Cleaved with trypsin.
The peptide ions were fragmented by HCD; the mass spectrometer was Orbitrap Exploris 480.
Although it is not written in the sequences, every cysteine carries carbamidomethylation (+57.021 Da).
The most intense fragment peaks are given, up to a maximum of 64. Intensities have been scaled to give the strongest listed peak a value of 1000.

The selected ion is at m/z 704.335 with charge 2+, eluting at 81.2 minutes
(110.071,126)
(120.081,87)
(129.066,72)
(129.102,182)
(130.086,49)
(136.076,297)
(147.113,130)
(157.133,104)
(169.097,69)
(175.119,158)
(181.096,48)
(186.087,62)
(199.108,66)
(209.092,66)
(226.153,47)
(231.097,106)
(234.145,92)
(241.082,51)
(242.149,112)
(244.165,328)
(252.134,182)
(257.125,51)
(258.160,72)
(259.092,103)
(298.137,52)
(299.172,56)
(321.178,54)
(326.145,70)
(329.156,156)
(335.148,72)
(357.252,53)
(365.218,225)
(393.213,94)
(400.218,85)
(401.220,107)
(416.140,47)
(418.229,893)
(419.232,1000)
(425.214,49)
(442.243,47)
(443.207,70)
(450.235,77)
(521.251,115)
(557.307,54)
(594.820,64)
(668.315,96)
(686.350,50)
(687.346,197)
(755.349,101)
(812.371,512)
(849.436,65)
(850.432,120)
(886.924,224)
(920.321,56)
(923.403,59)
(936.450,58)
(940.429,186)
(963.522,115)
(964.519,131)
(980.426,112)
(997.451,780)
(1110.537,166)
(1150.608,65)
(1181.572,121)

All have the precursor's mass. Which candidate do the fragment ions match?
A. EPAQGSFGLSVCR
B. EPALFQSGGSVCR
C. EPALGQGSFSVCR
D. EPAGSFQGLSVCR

It is C, EPALGQGSFSVCR. Compare the matched b and y ions: 6 for A, 8 for B, 11 for C and 6 for D.

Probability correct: 99%
Fragment ions: {"175.119": "y1", "335.148": "y2", "521.251": "y4", "668.315": "y5", "755.349": "y6", "812.371": "y7", "940.429": "y8", "997.451": "y9", "1110.537": "y10", "1181.572": "y11", "298.137": "b3", "923.403": "y8-NH3", "980.426": "y9-NH3", "209.092": "b2-H2O", "393.213": "b4-H2O", "450.235": "b5-H2O", "199.108": "a2", "242.149": "internal-ALG", "299.172": "internal-LGQ", "120.081": "immonium F"}